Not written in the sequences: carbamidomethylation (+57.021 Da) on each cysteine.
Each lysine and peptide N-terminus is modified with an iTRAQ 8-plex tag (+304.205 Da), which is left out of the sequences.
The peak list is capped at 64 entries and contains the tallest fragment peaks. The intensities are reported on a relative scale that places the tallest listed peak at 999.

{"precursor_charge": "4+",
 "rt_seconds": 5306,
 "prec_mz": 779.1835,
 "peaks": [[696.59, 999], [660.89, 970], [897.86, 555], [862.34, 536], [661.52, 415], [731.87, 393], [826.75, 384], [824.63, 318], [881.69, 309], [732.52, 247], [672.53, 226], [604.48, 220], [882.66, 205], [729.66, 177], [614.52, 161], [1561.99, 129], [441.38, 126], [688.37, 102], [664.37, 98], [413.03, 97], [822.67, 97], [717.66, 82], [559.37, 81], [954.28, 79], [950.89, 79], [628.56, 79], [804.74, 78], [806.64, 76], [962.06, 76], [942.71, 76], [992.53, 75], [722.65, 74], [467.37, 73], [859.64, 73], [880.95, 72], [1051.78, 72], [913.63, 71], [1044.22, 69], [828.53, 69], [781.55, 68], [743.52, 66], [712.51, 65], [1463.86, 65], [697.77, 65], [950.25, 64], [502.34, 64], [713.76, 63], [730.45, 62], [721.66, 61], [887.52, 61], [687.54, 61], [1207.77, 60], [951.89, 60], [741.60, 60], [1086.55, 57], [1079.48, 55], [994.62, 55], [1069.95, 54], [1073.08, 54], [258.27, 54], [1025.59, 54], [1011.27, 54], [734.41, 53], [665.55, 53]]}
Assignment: QEIFQEQLAAVPEFQGLGP(ox)LFK
Probability: 55%
Precursor neutral mass: 3112.705 Da
Fragment assignments:
824.63	y4+
413.03	y4++
881.69	y5+
441.38	y5++
994.62	y6+
1051.78	y7+
664.37	y9++
826.75	y12++
862.34	y13++
897.86	y14++
954.28	y15++
822.67	b4+
1207.77	b7+
604.48	b7++
660.89	b8++
696.59	b9++
1561.99	b11+
781.55	b11++
806.64	y4-H2O+
882.66	y5+ M+1

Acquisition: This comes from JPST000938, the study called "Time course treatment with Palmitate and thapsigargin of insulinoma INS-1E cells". The specimen is from Rattus rattus. Recorded for this sample: material: INS-1E insulinoma cells; strain: INS-1E. Enzymatic digestion was performed using trypsin. Fragment spectra were generated by CID and measured on LTQ Orbitrap Velos. The fragment scans are low resolution (about ±0.5 m/z).